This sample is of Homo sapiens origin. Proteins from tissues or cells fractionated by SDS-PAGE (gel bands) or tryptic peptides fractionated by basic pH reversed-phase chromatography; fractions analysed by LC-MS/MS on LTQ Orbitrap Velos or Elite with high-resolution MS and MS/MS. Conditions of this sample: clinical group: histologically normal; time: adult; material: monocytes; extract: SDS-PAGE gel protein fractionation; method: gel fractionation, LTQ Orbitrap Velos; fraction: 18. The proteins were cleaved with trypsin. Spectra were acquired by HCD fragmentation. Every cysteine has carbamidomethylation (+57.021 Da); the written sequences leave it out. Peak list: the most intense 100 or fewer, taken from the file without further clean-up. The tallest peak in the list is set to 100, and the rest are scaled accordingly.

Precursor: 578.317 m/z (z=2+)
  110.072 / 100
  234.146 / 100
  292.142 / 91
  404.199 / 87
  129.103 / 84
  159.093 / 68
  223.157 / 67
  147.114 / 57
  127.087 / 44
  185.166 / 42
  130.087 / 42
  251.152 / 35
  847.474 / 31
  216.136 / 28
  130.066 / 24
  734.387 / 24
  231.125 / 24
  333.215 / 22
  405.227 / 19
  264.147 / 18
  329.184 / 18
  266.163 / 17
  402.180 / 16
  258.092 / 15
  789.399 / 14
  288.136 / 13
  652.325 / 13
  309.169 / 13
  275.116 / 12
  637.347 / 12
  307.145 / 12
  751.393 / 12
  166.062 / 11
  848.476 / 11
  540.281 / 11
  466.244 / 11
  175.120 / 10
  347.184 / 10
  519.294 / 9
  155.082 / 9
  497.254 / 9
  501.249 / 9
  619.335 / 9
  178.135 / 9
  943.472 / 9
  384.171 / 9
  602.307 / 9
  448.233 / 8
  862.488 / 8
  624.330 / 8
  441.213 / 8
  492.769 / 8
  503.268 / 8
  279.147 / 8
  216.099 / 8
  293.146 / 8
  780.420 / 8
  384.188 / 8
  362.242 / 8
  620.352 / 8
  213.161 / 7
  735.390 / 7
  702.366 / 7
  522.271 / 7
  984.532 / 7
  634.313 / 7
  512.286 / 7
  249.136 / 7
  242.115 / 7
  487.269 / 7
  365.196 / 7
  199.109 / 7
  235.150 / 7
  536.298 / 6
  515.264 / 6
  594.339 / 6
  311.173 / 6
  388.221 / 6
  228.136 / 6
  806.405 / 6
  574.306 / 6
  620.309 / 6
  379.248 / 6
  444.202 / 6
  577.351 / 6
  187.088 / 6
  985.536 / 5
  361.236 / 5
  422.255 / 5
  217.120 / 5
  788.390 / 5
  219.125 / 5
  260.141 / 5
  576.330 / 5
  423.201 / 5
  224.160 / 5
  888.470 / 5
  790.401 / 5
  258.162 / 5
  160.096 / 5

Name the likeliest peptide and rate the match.
[Carbamyl]-KHINTWVSK, 99%

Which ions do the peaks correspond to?
  147.114 y1
  234.146 y2
  333.215 y3
  519.294 y4
  734.387 y6
  847.474 y7
  984.532 y8
  492.769 y8++
  309.169 b2
  422.255 b3
  536.298 b4
  637.347 b5
  129.103 y1-H2O
  130.087 y1-NH3
  216.136 y2-H2O
  217.120 y2-NH3
  292.142 b2-NH3
  405.227 b3-NH3
  260.141 b4-NH3++
  619.335 b5-H2O
  806.405 b6-NH3
  216.099 int(NT)
  223.157 int(HI-CO)
  228.136 int(IN)
  251.152 int(HI)
  288.136 int(TW)
  311.173 int(INT-H2O)
  329.184 int(INT)
  365.196 int(HIN)
  384.171 int(NTW-H2O)
  402.180 int(NTW)
  466.244 int(HINT)
  501.249 int(NTWV)
  515.264 int(INTW)
  110.072 imm H
  159.093 imm W
  160.096 imm W iso1
  224.160 int(HI-CO) iso1
  235.150 y2 iso1
  293.146 b2-NH3 iso1
  735.390 y6 iso1
  848.476 y7 iso1
  985.536 y8 iso1

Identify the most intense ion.
m/z 110.072 corresponds to imm H, i.e. the immonium ion of histidine.

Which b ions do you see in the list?
b2, b3, b4 and b5.